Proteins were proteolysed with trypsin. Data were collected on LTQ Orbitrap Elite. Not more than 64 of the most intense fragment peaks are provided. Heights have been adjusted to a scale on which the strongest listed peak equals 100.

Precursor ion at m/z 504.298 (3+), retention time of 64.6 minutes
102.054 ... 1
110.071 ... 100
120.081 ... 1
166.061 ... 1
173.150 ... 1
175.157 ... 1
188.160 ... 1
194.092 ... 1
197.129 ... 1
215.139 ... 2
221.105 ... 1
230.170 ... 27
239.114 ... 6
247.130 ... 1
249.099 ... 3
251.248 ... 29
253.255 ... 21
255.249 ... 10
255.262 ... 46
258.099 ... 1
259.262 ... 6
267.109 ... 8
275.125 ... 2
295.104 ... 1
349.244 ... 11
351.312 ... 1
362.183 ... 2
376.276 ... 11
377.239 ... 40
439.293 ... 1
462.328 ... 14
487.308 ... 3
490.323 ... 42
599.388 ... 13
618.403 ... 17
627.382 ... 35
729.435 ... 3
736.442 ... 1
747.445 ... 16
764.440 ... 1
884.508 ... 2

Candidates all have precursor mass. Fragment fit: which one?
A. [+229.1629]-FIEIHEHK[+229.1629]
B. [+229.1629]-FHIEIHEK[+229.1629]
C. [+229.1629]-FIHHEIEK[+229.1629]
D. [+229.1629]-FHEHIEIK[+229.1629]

Answer: C ([+229.1629]-FIHHEIEK[+229.1629]). Tally of matched b and y ions: 3 for A, 4 for B, 8 for C and 3 for D.

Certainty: very high, 99%
Peak labels:
E immonium 102.054
H immonium 110.071
F immonium 120.081
intact tag 230.170
int(HE-CO) 239.114
int(HH-CO) 247.130
int(HE-H2O) 249.099
int(HE) 267.109
int(HH) 275.125
a1 349.244
y1 376.276
b1 377.239
a2 462.328
y2-H2O 487.308
b2 490.323
a3 599.388
y3 618.403
b3 627.382
y4-H2O 729.435
a4 736.442
y4 747.445
b4 764.440
y5 884.508